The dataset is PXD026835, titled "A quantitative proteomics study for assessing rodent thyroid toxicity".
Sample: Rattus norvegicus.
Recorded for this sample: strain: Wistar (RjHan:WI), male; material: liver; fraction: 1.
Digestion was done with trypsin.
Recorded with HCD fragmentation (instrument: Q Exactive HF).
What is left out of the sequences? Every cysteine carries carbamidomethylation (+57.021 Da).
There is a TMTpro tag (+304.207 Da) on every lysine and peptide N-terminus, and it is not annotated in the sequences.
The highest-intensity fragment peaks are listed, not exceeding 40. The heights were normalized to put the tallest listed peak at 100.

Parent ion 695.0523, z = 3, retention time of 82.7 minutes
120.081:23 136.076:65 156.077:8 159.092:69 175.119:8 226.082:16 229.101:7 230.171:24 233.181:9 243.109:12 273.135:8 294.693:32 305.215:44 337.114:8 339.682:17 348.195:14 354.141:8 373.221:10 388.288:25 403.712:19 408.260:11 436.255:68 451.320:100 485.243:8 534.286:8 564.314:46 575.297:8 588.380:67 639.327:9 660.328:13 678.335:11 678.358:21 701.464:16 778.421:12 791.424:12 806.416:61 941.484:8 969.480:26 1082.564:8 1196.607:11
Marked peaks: 451.320 -> y1, 588.380 -> y2, 294.693 -> y2++, 701.464 -> y3, 436.255 -> b1, 564.314 -> b2, 678.358 -> b3, 806.416 -> b4, 969.480 -> b5, 1082.564 -> b6, 1196.607 -> b7, 408.260 -> a1, 778.421 -> a4, 941.484 -> a5, 243.109 -> internal-QN, 136.076 -> immonium Y, 159.092 -> immonium W, 305.215 -> cleaved tag
Top hit: MQNQYLNWLHK [0.99]
Modifications: only the fixed ones; Calculated mass: 2082.1330 Da; Mass error: +1.0 ppm; Protein: Arylacetamide deacetylase (Aadac, Q9QZH8); Location: 386-396; Protein's organism: Rattus norvegicus; Precursor neutral mass: 2082.135 Da; Order taken from the database: none